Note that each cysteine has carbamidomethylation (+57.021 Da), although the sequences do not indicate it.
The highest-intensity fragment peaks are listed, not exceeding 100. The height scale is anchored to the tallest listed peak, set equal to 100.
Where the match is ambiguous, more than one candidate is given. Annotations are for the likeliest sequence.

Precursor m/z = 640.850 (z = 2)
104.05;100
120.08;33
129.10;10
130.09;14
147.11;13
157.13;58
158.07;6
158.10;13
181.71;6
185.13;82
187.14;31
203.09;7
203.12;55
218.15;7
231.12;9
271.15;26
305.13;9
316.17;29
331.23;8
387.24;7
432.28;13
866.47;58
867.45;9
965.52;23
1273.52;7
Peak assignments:
104.05: imm(M)
120.08: imm(F)
129.10: y1-H2O
130.09: y1-NH3
147.11: y1
157.13: a2
185.13: b2
203.09: internal-AM
203.12: internal-MV-CO
218.15: y2
231.12: internal-MV
316.17: b3
331.23: y3
432.28: y4
866.47: y8
965.52: y9
Leading candidate: LAMVGFTETLAK
Confidence: 0.99
Elemental formula: C58H97N13O17S; Monoisotopic mass: 1279.6846 Da; Intensity explained: 82%; Source protein: Peroxisomal hydratase-dehydrogenase-epimerase (SMACR_09269, A0A8S8ZHD1); Protein positions: 169-180; Taxon: Sordaria macrospora; Measured neutral mass: 1279.685 Da; Order not shown by the fragments: L1-A2, G5-E8

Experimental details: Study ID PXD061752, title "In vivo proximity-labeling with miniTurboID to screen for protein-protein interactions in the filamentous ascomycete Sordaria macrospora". The sample is from Sordaria macrospora. Proximity labeling (BioID) with a smaller miniTurboID biotin ligase was tested in the filamentous fungus Sordaria macrospora, using the STRIPAK interactor SCI1 as bait. Strains expressing SCI1-TurboID, SCI1-miniTurboID (complementing a sci1 deletion) or free TurboID (control) were grown in three biological replicates, and biotinylated proteins were enriched and identified by label-free LC-MS. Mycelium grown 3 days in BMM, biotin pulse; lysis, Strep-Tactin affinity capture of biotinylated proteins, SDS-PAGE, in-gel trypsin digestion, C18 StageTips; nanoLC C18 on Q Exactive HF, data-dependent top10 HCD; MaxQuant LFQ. Conditions of this sample: material: mycelium, biotin affinity-enriched proteins; medium: Biomalt maize medium. The digest was prepared with trypsin. Acquisition instrument: Q Exactive HF. Where isotope peaks gave a fragment's charge, it was converted to its singly charged m/z.